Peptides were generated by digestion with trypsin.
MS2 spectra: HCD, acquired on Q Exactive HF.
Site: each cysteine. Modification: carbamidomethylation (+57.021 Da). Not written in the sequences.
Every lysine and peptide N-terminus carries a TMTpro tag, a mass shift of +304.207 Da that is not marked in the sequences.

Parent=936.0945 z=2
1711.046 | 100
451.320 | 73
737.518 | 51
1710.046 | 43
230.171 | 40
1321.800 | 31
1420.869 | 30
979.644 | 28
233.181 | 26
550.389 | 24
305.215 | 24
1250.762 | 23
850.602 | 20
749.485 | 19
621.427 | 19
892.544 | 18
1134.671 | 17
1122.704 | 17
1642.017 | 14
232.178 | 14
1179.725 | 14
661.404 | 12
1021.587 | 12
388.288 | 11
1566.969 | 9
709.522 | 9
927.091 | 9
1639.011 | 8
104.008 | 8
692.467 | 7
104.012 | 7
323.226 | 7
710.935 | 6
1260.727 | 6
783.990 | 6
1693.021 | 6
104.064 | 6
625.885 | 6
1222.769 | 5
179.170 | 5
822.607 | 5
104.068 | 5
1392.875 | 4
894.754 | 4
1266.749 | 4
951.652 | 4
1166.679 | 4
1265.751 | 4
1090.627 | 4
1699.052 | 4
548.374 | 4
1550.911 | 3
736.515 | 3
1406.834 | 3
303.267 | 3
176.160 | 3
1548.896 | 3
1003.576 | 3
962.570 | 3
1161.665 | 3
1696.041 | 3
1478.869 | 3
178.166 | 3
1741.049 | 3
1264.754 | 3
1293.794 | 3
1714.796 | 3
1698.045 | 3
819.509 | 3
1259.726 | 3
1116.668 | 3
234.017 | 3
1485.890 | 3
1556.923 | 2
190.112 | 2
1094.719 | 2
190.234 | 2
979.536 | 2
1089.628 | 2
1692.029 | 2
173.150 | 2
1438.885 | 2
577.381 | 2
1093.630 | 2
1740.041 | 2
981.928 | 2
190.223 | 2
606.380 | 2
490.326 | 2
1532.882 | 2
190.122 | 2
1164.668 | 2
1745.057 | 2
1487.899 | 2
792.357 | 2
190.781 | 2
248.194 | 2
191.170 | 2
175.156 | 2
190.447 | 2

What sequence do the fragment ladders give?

For precursor m/z 936.0945 and charge 2+: neutral mass 1870.174 Da.

In the y series, reading runs from the C-terminus and begins at water plus a proton (19.018):
y1 451.320: +432.302 = K(+304.21)
y2 550.389: +99.069 = V
y3 621.427: +71.038 = A
y4 692.467: +71.040 = A
y5 749.485: +57.018 = G
y6 892.544: +143.059 = E(+14.02)
y7 1021.587: +129.043 = E
y8 1134.671: +113.084 = L/I
Beyond the last y ion, up to the whole peptide (MH+): 736.51 = K(+304.21) with the terminal +304.21

For the b series, read from the N-terminus and start from a proton (1.007):
b1 737.518: +736.511 = K(+304.21) with the terminal +304.21
b2 850.602: +113.084 = L/I
b3 979.644: +129.042 = E
b4 1122.704: +143.060 = E(+14.02)
b5 1179.725: +57.021 = G
b6 1250.762: +71.037 = A
b7 1321.800: +71.038 = A
b8 1420.869: +99.069 = V
Taking water and the last b ion from MH+ leaves 432.30 = K(+304.21)

Peptide: KLEE(me)GAAVK | calculated mass: 1870.171 Da. The mass differences alone cannot distinguish L from I.

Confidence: high
Interpreted peaks: 305.215 = whole tag, 451.320 = y_1+, 550.389 = y_2+, 621.427 = y_3+, 625.885 = b_6++, 661.404 = b_7++, 692.467 = y_4+, 709.522 = a_1+, 710.935 = b_8++, 737.518 = b_1+, 749.485 = y_5+, 822.607 = a_2+, 850.602 = b_2+, 892.544 = y_6+, 927.091 = prec-H2O++, 951.652 = a_3+, 979.644 = b_3+, 1003.576 = y_7-H2O+, 1021.587 = y_7+, 1116.668 = y_8-H2O+, 1122.704 = b_4+, 1134.671 = y_8+, 1179.725 = b_5+, 1222.769 = a_6+, 1250.762 = b_6+, 1321.800 = b_7+, 1392.875 = a_8+, 1420.869 = b_8+